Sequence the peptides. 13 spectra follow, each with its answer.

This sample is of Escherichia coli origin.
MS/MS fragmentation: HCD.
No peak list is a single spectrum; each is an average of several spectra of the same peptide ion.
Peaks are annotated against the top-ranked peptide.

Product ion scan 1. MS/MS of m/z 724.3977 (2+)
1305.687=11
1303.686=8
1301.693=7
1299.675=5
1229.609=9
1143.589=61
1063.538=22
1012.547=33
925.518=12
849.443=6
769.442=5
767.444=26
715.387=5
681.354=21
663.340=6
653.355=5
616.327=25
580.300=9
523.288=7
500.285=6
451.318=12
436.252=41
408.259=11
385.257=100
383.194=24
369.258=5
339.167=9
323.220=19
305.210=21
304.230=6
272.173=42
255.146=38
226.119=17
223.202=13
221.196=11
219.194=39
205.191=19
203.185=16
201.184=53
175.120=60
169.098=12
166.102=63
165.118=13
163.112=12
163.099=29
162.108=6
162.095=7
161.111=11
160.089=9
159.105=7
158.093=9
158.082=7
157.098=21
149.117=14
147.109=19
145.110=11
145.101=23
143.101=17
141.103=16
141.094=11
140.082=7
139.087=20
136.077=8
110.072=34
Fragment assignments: 175.120 is y(1), 272.173 is y(2), 385.257 is y(3), 500.285 is y(4), 767.444 is y(7), 925.518 is y(9), 1012.547 is y(10), 436.252 is b(1), 523.288 is b(2), 681.354 is b(4), 849.443 is b(6), 1063.538 is b(8), 158.093 is y(1)-NH3, 255.146 is y(2)-NH3, 408.259 is a(1), 653.355 is a(4), 383.194 is PAVD internal, 305.210 is tag ion
Candidates:
  [iTRAQ8plex]-MSGTPAVDIPR, 99%
Stretches of unproven order: G3-T4, P5-A6

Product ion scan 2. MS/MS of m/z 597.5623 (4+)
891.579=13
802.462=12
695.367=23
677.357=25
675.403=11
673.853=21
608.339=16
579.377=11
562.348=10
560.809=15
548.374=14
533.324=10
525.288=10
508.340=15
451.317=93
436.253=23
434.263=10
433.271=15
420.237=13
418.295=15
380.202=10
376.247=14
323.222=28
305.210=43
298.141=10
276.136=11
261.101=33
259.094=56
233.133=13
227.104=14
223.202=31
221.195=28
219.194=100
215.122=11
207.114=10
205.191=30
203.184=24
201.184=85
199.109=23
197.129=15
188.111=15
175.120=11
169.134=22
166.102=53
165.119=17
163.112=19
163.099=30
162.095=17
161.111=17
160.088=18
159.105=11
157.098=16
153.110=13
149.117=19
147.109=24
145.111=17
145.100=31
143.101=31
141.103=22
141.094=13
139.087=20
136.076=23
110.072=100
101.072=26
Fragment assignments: 451.317 is y(1), 579.377 is y(2), 525.288 is y(6)++, 560.809 is y(7)++, 673.853 is y(9)++, 436.253 is b(1), 608.339 is b(3), 695.367 is b(4), 562.348 is y(2)-NH3, 677.357 is b(4)-H2O, 276.136 is AGF internal, 298.141 is APE internal, 101.072 is Imm-Q, 110.072 is Imm-H, 305.210 is tag ion
Candidates:
  [iTRAQ8plex]-MTASFQAPEAGFEHQK[iTRAQ8plex], 99%
Stretches of unproven order: T2-A3, F5-A7, P8-E9, G11-H14

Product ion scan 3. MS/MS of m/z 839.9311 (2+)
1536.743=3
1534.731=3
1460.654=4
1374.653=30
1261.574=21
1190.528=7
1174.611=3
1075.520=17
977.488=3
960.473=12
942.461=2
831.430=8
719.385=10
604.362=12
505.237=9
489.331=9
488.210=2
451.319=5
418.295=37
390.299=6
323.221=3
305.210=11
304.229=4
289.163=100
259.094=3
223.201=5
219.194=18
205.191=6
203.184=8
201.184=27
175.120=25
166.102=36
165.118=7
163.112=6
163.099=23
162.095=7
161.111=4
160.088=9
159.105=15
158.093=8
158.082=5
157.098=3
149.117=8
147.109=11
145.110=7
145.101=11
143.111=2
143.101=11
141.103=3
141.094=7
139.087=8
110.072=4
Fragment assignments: 175.120 is y(1), 289.163 is y(3), 505.237 is y(5), 831.430 is y(8), 960.473 is y(9), 1190.528 is y(11), 1261.574 is y(12), 418.295 is b(1), 489.331 is b(2), 604.362 is b(3), 719.385 is b(4), 1174.611 is b(8), 158.093 is y(1)-NH3, 488.210 is y(5)-NH3, 942.461 is y(9)-H2O, 390.299 is a(1), 305.210 is tag ion
Candidates:
  [iTRAQ8plex]-LADDEQVVTN[Deamidated]GGR, 99%
Stretches of unproven order: Q6-V8, T9-N10

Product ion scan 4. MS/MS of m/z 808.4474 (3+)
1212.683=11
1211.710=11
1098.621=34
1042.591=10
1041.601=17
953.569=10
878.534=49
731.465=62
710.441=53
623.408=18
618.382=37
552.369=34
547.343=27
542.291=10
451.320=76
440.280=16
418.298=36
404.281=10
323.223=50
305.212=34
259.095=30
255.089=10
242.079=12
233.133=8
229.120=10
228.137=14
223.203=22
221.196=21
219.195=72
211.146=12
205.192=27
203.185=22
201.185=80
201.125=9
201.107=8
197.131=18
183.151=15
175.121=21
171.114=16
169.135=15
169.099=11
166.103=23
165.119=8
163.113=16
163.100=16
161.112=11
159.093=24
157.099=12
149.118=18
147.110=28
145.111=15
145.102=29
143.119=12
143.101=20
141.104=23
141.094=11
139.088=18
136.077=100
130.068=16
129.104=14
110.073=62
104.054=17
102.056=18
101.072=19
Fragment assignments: 451.320 is y(1), 552.369 is y(2), 623.408 is y(3), 710.441 is y(4), 953.569 is y(7), 418.298 is b(1), 547.343 is b(2), 618.382 is b(3), 731.465 is b(4), 878.534 is b(5), 1041.601 is b(6), 1098.621 is b(7), 1211.710 is b(8), 228.137 is GLG internal, 102.056 is Imm-E, 136.077 is Imm-Y, 305.212 is tag ion, 1042.591 is b(6) 13C
Candidates:
  [iTRAQ8plex]-LEALFYGLGSDGSVSATK[iTRAQ8plex], 99%
Stretches of unproven order: G9-D11, G12-V14

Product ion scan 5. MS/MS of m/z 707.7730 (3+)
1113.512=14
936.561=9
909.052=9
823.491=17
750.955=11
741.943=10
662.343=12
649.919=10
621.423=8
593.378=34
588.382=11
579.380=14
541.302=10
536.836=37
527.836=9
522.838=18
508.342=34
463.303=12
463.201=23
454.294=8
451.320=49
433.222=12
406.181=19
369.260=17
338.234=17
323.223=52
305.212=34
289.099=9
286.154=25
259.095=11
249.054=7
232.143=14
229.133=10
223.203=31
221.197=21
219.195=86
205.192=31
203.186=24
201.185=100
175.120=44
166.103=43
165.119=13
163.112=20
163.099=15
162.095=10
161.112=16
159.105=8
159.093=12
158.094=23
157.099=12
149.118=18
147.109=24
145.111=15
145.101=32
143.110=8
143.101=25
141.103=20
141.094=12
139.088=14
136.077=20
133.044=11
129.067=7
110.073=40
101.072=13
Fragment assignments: 451.320 is y(1), 508.342 is y(2), 621.423 is y(3), 823.491 is y(5), 936.561 is y(6), 369.260 is b(1)++, 463.303 is b(3)++, 536.836 is b(4)++, 593.378 is b(5)++, 649.919 is b(6)++, 750.955 is b(8)++, 454.294 is b(3)-H2O++, 527.836 is b(4)-H2O++, 741.943 is b(8)-H2O++, 305.212 is tag ion
Candidates:
  [iTRAQ8plex]-K[iTRAQ8plex]STFLLDSLGK[iTRAQ8plex], 99%
Stretches of unproven order: S2-T3, D7-S8

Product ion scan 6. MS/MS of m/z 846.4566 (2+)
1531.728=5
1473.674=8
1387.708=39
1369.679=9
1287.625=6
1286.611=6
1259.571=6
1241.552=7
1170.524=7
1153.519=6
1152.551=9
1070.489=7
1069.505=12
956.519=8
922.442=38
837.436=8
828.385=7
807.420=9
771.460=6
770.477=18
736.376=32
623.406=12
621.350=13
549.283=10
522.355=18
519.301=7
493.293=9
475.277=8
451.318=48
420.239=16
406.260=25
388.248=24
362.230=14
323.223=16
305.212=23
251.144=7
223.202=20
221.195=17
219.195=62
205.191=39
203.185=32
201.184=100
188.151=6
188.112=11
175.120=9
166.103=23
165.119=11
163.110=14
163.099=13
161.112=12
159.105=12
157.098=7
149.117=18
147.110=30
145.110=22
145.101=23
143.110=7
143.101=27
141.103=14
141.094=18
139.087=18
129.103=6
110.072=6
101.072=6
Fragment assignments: 451.318 is y(1), 522.355 is y(2), 623.406 is y(3), 770.477 is y(4), 956.519 is y(6), 406.260 is b(1), 493.293 is b(2), 621.350 is b(3), 736.376 is b(4), 807.420 is b(5), 922.442 is b(6), 1069.505 is b(7), 475.277 is b(2)-H2O, 1152.551 is b(8)-H2O, 1153.519 is b(8)-NH3, 837.436 is parent-H2O++, 101.072 is Imm-Q, 305.212 is tag ion
Candidates:
  [iTRAQ8plex]-TSQDADFTAK[iTRAQ8plex], 99%
Stretches of unproven order: none

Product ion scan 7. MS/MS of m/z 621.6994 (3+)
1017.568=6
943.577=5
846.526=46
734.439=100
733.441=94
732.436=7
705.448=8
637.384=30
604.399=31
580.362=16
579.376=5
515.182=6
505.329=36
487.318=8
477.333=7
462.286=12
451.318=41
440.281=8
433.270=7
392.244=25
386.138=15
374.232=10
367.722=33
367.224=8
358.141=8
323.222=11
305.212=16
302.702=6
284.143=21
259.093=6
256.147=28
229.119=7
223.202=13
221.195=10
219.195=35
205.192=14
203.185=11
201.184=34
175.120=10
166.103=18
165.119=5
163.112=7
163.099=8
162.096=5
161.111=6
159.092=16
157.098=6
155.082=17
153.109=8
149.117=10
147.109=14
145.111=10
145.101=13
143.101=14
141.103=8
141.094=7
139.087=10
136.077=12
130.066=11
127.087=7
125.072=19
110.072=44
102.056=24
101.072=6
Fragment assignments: 451.318 is y(1), 580.362 is y(2), 637.384 is y(3), 734.439 is y(4), 367.722 is y(4)++, 1017.568 is y(6), 392.244 is b(1), 505.329 is b(2), 604.399 is b(3), 733.441 is b(4), 846.526 is b(5), 943.577 is b(6), 487.318 is b(2)-H2O, 477.333 is a(2), 705.448 is a(4), 127.087 is PG-CO internal, 155.082 is PG internal, 229.119 is VE internal, 256.147 is PW-CO internal, 284.143 is PW internal, 102.056 is Imm-E, 159.092 is Imm-W, 305.212 is tag ion
Candidates:
  [iTRAQ8plex]-SIVELPWPGEK[iTRAQ8plex], 99%
Stretches of unproven order: none

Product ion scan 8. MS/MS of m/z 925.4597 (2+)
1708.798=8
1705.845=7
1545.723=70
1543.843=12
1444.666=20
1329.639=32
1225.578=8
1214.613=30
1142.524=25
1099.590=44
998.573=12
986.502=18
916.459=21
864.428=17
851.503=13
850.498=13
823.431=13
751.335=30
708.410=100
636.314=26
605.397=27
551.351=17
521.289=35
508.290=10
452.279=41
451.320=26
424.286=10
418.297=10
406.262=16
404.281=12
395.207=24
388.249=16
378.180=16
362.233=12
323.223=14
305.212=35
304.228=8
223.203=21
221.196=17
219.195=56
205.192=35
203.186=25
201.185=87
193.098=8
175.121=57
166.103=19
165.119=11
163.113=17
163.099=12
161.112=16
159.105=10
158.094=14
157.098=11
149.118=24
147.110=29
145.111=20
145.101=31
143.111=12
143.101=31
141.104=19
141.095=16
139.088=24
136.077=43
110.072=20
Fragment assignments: 175.121 is y(1), 395.207 is y(3), 508.290 is y(4), 708.410 is y(6), 823.431 is y(7), 986.502 is y(8), 1099.590 is y(9), 1214.613 is y(10), 1329.639 is y(11), 1444.666 is y(12), 406.262 is b(1), 521.289 is b(2), 636.314 is b(3), 751.335 is b(4), 864.428 is b(5), 1142.524 is b(7), 158.094 is y(1)-NH3, 378.180 is y(3)-NH3, 916.459 is parent-H2O++, 136.077 is Imm-Y, 305.212 is tag ion
Candidates:
  [iTRAQ8plex]-TDDDLYDTVIGYR, 99%
Stretches of unproven order: T8-V9, G11-Y12

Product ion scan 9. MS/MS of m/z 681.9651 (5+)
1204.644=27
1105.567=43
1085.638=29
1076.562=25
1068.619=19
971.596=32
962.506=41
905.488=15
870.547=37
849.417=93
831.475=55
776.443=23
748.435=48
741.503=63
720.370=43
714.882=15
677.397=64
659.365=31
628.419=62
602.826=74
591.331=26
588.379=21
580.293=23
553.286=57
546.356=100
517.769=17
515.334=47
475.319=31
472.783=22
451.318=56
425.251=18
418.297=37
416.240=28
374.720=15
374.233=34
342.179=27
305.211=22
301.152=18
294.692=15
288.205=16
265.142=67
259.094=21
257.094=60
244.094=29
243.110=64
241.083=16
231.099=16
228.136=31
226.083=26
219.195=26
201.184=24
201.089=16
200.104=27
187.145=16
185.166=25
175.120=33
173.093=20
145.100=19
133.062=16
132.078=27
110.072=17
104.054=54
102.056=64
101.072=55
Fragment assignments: 451.318 is y(1), 588.379 is y(2), 294.692 is y(2)++, 776.443 is y(4), 905.488 is y(5), 517.769 is y(6)++, 1105.567 is y(7), 553.286 is y(7)++, 602.826 is y(8)++, 659.365 is y(9)++, 418.297 is b(1), 475.319 is b(2), 546.356 is b(3), 677.397 is b(4), 748.435 is b(5), 714.882 is y(10)-NH3++, 831.475 is b(6)-H2O, 301.152 is TAQ internal, 342.179 is NQV internal, 101.072 is Imm-Q, 102.056 is Imm-E, 104.054 is Imm-M, 110.072 is Imm-H, 305.211 is tag ion
Candidates:
  [iTRAQ8plex]-LGAMATINQVIDQETAQLVAEEMGHK[iTRAQ8plex], 99%
Stretches of unproven order: T6-Q17, M23-G24

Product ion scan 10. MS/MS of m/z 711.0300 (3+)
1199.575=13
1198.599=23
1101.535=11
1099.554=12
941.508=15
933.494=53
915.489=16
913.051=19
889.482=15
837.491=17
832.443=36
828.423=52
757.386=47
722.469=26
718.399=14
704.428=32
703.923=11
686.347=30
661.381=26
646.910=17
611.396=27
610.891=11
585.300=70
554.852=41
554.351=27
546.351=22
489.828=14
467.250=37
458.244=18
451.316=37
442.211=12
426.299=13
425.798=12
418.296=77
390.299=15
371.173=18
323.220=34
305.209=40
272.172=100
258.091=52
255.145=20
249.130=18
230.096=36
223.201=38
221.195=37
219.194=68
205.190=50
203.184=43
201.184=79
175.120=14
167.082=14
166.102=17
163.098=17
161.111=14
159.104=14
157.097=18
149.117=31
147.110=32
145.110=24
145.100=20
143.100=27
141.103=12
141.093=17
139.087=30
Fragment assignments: 175.120 is y(1), 272.172 is y(2), 585.300 is y(5), 686.347 is y(6), 757.386 is y(7), 828.423 is y(8), 941.508 is y(9), 1101.535 is y(10), 1198.599 is y(11), 418.296 is b(1), 546.351 is b(2), 661.381 is b(3), 718.399 is b(4), 832.443 is b(5), 933.494 is b(6), 255.145 is y(2)-NH3, 915.489 is b(6)-H2O, 390.299 is a(1), 371.173 is PC[Carbamidomethyl]L internal, 442.211 is PC[Carbamidomethyl]LA internal, 305.209 is tag ion
Candidates:
  [iTRAQ8plex]-LQDGNTPC[Carbamidomethyl]LAATPSEPR, 99%
Stretches of unproven order: P13-E15

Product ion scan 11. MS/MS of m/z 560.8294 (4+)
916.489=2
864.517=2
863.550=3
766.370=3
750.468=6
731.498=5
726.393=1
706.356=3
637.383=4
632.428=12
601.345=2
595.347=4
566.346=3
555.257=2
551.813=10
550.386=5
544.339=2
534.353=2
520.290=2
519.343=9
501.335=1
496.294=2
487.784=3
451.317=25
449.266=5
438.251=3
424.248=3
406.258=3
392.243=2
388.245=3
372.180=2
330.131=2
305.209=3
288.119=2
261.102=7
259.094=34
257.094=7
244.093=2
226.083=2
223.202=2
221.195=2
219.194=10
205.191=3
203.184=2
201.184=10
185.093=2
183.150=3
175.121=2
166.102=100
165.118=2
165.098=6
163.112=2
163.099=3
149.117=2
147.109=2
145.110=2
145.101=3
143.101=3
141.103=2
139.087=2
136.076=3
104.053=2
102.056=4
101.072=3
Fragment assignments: 451.317 is y(1), 550.386 is y(2), 864.517 is y(5), 406.258 is b(1), 519.343 is b(2), 632.428 is b(3), 731.498 is b(4), 424.248 is y(5)-NH3++, 501.335 is b(2)-H2O, 102.056 is Imm-E, 305.209 is tag ion
Candidates:
  [iTRAQ8plex]-TLLVTTGSEAVENAVK[iTRAQ8plex], 90%
Stretches of unproven order: T5-V11, E12-A14

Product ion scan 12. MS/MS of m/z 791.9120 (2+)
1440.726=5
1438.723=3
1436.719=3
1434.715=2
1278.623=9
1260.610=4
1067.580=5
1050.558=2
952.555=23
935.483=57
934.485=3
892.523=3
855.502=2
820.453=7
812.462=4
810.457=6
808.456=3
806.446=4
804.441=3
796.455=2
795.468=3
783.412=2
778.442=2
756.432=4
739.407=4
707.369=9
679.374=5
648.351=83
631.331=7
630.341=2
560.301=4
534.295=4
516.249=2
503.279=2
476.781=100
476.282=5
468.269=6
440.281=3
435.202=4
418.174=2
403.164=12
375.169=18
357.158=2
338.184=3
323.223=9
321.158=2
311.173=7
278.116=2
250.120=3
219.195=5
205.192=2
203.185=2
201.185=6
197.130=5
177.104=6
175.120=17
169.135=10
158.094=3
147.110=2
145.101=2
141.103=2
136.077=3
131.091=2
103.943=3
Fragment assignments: 175.120 is y(1), 338.184 is y(2), 648.351 is y(5), 503.279 is b(2), 560.301 is b(3), 707.369 is b(4), 820.453 is b(5), 935.483 is b(6), 158.094 is y(1)-NH3, 321.158 is y(2)-NH3, 435.202 is y(3)-NH3, 679.374 is a(4), 311.173 is PVN internal, 136.077 is Imm-Y
Candidates:
  [iTRAQ8plex]-Q[Gln->pyro-Glu]SGFLDPVNYR, 99%
Stretches of unproven order: Q1-S2, P7-N9

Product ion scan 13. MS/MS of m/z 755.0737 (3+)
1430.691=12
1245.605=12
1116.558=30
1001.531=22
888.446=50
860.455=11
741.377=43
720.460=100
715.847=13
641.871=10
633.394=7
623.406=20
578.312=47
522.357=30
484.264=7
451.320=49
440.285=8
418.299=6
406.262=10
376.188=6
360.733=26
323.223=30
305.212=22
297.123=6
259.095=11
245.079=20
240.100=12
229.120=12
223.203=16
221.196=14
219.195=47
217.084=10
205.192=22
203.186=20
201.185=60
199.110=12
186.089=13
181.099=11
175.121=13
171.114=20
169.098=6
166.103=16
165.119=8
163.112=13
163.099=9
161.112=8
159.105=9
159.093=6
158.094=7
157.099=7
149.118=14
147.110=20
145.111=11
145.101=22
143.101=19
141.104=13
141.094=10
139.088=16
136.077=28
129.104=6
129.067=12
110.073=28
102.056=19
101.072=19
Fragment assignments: 451.320 is y(1), 522.357 is y(2), 623.406 is y(3), 720.460 is y(4), 360.733 is y(4)++, 406.262 is b(1), 578.312 is b(3), 741.377 is b(4), 888.446 is b(5), 1001.531 is b(6), 1116.558 is b(7), 1245.605 is b(8), 1430.691 is b(10), 860.455 is a(5), 376.188 is FLD internal, 101.072 is Imm-Q, 102.056 is Imm-E, 136.077 is Imm-Y, 305.212 is tag ion
Candidates:
  [iTRAQ8plex]-TGDYFLDEQGLPTAK[iTRAQ8plex], 99%
Stretches of unproven order: G2-D3, Q9-G10